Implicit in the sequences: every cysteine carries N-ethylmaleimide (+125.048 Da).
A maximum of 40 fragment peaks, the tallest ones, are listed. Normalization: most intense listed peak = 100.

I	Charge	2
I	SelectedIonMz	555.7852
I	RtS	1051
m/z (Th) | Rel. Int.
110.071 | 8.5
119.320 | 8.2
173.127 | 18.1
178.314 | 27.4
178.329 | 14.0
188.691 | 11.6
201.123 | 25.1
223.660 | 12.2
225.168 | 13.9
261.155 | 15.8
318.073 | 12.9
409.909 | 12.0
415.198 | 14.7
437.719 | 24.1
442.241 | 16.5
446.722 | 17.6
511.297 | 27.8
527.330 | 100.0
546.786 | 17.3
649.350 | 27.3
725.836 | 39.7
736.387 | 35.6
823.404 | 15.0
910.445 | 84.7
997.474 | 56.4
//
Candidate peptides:
1. LSSSSSTSLNK 99%
Modified residues: none | Calculated monoisotopic mass: 1109.5564 Da | Precursor mass error: -0.5 ppm | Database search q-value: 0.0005 | Precursor neutral mass: 1109.556 Da
Ions assigned:
910.445  y(9)+
997.474  y(10)+
736.387  y(7)+
649.350  y(6)+
201.123  b(2)+
173.127  a(2)+
446.722  y(9)-H2O++
261.155  y(2)+
823.404  y(8)+

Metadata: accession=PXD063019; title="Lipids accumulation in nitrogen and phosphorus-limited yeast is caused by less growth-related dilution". The study covers Yarrowia lipolytica and Rhodotorula toruloides. Experimental condition: strain: IFO0880; material: cells; method: label-free data-dependent acquisition, Orbitrap Fusion Lumos. Enzyme used for proteolysis: trypsin. For these spectra the fragmentation method was HCD.